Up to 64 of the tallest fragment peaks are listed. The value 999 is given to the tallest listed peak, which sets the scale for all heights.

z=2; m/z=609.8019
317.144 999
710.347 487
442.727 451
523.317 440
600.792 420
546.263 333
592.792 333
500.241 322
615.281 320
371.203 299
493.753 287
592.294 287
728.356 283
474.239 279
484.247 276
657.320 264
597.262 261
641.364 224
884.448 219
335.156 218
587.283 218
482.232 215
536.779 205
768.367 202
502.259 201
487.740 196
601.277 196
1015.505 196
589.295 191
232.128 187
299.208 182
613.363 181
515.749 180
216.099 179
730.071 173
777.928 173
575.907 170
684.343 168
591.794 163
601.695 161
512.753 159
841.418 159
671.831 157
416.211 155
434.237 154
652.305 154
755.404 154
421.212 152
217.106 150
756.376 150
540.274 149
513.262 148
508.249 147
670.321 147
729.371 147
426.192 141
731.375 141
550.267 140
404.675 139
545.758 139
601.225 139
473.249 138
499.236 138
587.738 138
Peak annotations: y4 335.156 | b4 500.241 | b6 728.356 | b8 884.448 | b8(2+) 442.727 | y4-H2O 317.144 | y5-H2O 416.211 | b4-H2O 482.232 | b5-H2O 597.262 | b6-H2O 710.347 | b9-H2O(2+) 484.247 | b10-H2O(2+) 512.753 | a2 216.099 | prec-H2O(2+) 600.792 | int. NKQ 371.203
Top candidate: ENKQDLGVTGTG
Estimated confidence: medium
Alternatives: -
Observed mass: 1217.589 Da

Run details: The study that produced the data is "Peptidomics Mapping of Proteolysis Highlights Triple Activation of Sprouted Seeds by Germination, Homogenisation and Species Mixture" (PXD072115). The mass spectrometer used for acquisition was timsTOF Pro.